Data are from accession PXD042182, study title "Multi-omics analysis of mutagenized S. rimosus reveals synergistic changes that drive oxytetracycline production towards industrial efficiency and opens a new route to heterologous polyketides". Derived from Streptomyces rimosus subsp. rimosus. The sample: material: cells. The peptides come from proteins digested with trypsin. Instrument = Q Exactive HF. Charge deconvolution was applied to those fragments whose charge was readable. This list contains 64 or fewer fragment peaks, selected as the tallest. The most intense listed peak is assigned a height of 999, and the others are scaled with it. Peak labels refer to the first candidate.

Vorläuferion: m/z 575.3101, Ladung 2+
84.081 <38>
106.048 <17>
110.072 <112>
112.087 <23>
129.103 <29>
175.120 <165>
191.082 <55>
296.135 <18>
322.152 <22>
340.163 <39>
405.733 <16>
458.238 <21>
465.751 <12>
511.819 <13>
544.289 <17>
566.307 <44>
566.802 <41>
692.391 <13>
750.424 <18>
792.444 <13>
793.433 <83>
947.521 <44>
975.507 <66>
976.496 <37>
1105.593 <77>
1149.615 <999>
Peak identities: {"y1 +R": 175.120, "y4 +PAD": 458.238, "y7^2 +PVR": 405.733, "y8 +H": 947.521, "b3 +TTH": 340.163, "b6 +PVR": 692.391, "b9 +PAD": 975.507, "y7-18": 792.444, "y7-17": 793.433, "y8-17^2": 465.751, "b3-18": 322.152, "parent-18^2": 566.307, "parent-17^2": 566.802, "parent": 1149.615, "H immonium": 110.072, "R-17 immonium": 112.087}
Proposed peptide: TTHPVRPADR
P(correct): 90%
Also possible: -
Modifications: none; Molecular formula: C48H80N18O15; Monoisotopic mass: 1148.6051 Da; Matched intensity: 84%; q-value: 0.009; Protein match: Glycosyl transferase family 2 (SRIMR7_08420, A0ABY3YVV1); Measured neutral mass: 1148.606 Da